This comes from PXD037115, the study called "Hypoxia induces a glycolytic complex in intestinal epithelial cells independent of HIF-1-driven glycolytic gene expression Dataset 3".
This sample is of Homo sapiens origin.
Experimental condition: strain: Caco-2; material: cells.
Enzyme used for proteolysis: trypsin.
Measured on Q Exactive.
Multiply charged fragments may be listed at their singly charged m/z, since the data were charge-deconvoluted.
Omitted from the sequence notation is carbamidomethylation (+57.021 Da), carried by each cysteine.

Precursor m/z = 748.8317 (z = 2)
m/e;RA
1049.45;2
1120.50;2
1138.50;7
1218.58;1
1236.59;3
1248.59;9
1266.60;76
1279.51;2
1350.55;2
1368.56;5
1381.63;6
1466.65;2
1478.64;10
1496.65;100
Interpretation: DDPSQSANLLAEAK + a calcium ion in place of two protons (+37.947 Da) (site open) [tentative, 40%]
Precursor neutral mass: 1495.649 Da
Interpreted peaks: y12 1266.60, y13 1381.63, b12 1279.51, b13 1350.55, y12-18 1248.59, p 1496.65